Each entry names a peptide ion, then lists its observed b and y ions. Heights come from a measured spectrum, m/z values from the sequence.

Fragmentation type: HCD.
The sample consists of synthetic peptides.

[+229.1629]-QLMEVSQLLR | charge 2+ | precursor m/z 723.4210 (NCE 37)
<pre>
175.119=920 = y(1)
288.203=100 = y(2)
358.229=1000 = b(1)
401.287=80 = y(3)
471.313=460 = b(2)
529.346=60 = y(4)
602.353=370 = b(3)
616.378=140 = y(5)
715.446=540 = y(6)
731.396=950 = b(4)
830.464=450 = b(5)
844.489=230 = y(7)
917.496=270 = b(6)
975.529=470 = y(8)
1045.555=390 = b(7)
1088.613=630 = y(9)
1158.639=180 = b(8)
</pre>

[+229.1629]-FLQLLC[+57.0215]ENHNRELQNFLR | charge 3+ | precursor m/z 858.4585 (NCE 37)
<pre>
175.119=1000 = y(1)
288.203=120 = y(2)
377.239=690 = b(1)
435.271=140 = y(3)
490.323=590 = b(2)
538.304=60 = y(8)²⁺
549.314=160 = y(4)
595.325=140 = y(9)²⁺
618.381=660 = b(3)
663.855=170 = y(10)²⁺
677.373=180 = y(5)
692.866=130 = b(9)²⁺
720.876=540 = y(11)²⁺
731.465=330 = b(4)
790.457=260 = y(6)
865.413=130 = y(13)²⁺
892.459=180 = b(12)²⁺
919.500=200 = y(7)
921.955=100 = y(14)²⁺
978.497=190 = y(15)²⁺
1004.580=100 = b(6)
1042.526=190 = y(16)²⁺
1070.052=160 = b(15)²⁺
1099.068=350 = y(17)²⁺
1133.623=150 = b(7)
1143.586=100 = b(16)²⁺
1200.128=160 = b(17)²⁺
</pre>

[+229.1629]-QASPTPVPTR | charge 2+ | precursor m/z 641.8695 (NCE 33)
<pre>
175.119=684 = y(1)
276.167=21 = y(2)
358.229=1000 = b(1)
373.219=389 = y(3)
429.266=579 = b(2)
516.298=737 = b(3)
569.341=200 = y(5)
670.388=84 = y(6)
714.398=421 = b(5)
767.441=432 = y(7)
811.451=21 = b(6)
854.473=295 = y(8)
910.520=568 = b(7)
925.510=453 = y(9)
1108.620=84 = b(9)
</pre>

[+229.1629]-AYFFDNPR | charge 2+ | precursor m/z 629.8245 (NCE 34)
<pre>
175.119=170 = y(1)
272.172=220 = y(2)
301.207=280 = b(1)
386.215=980 = y(3)
464.271=200 = b(2)
501.242=30 = y(4)
611.339=230 = b(3)
648.310=50 = y(5)
758.407=90 = b(4)
795.378=130 = y(6)
873.434=1000 = b(5)
958.442=260 = y(7)
987.477=320 = b(6)
1084.530=40 = b(7)
</pre>

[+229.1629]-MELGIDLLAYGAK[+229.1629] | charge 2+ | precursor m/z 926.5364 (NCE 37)
<pre>
361.211=310 = b(1)
376.276=500 = y(1)
447.313=190 = y(2)
490.253=730 = b(2)
504.334=510 = y(3)
603.337=310 = b(3)
660.359=470 = b(4)
667.398=490 = y(4)
738.435=450 = y(5)
746.435=30 = y(12)²⁺
773.443=200 = b(5)
851.519=190 = y(6)
888.470=1000 = b(6)
964.603=330 = y(7)
1001.554=430 = b(7)
1079.630=200 = y(8)
1114.638=350 = b(8)
1185.675=270 = b(9)
1192.714=50 = y(9)
1249.735=190 = y(10)
1348.738=100 = b(10)
1362.819=70 = y(11)
1405.760=60 = b(11)
1476.797=50 = b(12)
1491.862=60 = y(12)
</pre>